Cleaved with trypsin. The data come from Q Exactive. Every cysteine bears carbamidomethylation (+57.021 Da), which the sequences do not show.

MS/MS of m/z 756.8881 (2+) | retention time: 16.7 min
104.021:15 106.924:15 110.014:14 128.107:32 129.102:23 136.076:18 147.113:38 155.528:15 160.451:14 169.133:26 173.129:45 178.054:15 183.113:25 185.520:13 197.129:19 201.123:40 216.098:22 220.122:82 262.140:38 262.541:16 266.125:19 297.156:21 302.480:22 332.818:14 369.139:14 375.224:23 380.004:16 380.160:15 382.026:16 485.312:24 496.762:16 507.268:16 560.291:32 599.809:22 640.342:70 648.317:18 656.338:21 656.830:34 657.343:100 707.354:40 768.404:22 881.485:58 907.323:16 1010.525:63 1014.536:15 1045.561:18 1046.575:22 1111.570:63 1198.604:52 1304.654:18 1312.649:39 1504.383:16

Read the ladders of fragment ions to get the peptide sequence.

Since the precursor at m/z 756.8881 has charge 2+, its neutral mass is 1511.762 Da.

Starting from water plus a proton (19.018), the y series reads from the C-terminus:
y1 147.113: +128.095 = K
y2 262.140: +115.027 = D
y3 375.224: +113.084 = L/I
y5 640.342: +265.118 = possibly H + Q
y6 768.404: +128.062 = Q
y7 881.485: +113.081 = L/I
y8 1010.525: +129.040 = E
y9 1111.570: +101.045 = T
y10 1198.604: +87.034 = S
y11 1312.649: +114.045 = N
From: last y ion; to: whole peptide (MH+); difference: 200.12 = possibly L/I + S, or T + V

Putting the steps together: <gap 200.12>NSTELQ<gap 265.118>LDK. This is not a full sequence. I and L are not distinguished.

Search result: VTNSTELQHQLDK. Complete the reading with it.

- VT: calculated 200.116, observed 200.12
- HQ: calculated 265.117, observed 265.118
Peptide mass: 1511.758 Da (calculated).

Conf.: 99%
Ions assigned: 147.113 -> y1 +K, 262.140 -> y2 +D, 375.224 -> y3 +L, 640.342 -> y5 +HQ, 768.404 -> y6 +Q, 881.485 -> y7 +L, 1010.525 -> y8 +E, 1111.570 -> y9 +T, 1198.604 -> y10 +S, 599.809 -> y10++, 1312.649 -> y11 +N, 656.830 -> y11++, 707.354 -> y12++ +T, 201.123 -> b2 +VT, 129.102 -> y1-H2O, 496.762 -> y8-H2O++, 648.317 -> y11-NH3++, 183.113 -> b2-H2O, 297.156 -> b3-H2O, 173.129 -> a2, 216.098 -> internal TN, 266.125 -> internal QH, 507.268 -> internal LQHQ